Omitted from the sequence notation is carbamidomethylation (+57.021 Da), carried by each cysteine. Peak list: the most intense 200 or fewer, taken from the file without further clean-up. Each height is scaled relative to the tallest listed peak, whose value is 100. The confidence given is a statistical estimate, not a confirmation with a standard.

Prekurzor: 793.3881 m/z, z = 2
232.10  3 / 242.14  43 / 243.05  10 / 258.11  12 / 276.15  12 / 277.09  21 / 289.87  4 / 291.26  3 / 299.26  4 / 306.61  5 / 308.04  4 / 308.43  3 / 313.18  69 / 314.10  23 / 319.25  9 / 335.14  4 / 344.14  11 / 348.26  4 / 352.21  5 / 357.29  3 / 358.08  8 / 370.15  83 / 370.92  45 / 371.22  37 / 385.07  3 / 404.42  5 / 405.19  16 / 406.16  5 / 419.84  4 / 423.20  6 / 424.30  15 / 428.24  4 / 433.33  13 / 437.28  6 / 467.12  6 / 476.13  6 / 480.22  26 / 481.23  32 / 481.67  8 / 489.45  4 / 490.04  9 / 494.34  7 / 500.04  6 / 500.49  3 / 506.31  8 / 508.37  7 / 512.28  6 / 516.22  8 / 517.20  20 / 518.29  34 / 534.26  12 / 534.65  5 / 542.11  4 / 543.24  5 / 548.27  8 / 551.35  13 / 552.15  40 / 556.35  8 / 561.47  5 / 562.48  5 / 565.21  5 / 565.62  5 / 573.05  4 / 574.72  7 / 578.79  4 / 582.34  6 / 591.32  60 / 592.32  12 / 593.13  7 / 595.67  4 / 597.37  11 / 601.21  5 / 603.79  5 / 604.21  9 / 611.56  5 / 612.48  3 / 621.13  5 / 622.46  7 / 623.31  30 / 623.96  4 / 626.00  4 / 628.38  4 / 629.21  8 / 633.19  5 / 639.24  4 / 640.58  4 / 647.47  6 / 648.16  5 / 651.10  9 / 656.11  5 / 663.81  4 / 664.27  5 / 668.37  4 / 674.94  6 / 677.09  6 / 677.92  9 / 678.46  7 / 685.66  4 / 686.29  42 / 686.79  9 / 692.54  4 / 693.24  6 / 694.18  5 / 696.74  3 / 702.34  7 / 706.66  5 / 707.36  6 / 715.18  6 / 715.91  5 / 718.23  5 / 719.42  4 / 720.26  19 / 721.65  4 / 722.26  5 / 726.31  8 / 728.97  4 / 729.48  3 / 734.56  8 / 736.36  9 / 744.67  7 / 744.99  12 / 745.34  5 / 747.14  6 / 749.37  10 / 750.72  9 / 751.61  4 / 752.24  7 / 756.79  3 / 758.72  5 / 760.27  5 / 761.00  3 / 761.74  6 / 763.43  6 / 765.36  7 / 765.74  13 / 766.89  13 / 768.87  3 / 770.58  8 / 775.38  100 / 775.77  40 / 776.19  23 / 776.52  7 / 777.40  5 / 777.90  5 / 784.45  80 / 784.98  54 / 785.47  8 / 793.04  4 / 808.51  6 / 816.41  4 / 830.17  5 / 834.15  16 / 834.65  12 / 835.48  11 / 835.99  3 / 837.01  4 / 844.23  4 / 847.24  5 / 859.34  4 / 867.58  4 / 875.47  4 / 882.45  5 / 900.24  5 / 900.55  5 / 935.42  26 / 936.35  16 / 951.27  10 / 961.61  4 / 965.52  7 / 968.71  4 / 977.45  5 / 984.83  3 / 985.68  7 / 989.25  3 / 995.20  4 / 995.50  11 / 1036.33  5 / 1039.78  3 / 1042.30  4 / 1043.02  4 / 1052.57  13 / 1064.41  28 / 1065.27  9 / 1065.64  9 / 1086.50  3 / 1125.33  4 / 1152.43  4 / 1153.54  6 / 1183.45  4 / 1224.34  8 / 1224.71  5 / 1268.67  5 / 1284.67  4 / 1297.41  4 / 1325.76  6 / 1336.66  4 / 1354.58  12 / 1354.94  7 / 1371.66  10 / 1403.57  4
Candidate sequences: {"VHPVTGCLAVFDDR": "99%"}
Chemical formula: C69H108N20O21S | Calculated mass: 1584.7719 Da | Matched intensity: 16% | Cleavages seen: 7 of 13 | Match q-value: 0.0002 | Organism: Prymnesium parvum | Order taken from the database: V1-V4, C7-L8, D12-R14
Fragment ions:
  405.19 y(3)
  406.16 y(3) 13C
  433.33 b(4)
  506.31 a(5)
  534.26 b(5)
  552.15 y(4)
  591.32 b(6)
  592.32 b(6) 13C
  651.10 y(5)
  722.26 y(6)
  784.45 p-18^2+
  935.42 b(9)
  936.35 b(9) 13C
  977.45 y(8)-18
  995.50 y(8)
  1052.57 y(9)

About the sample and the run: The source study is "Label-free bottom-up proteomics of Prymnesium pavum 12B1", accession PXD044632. The analysed material came from Prymnesium parvum. Digestion: trypsin. The spectra come from Orbitrap Fusion, and fragmentation was by CID. Fragment tolerance: 0.5 m/z.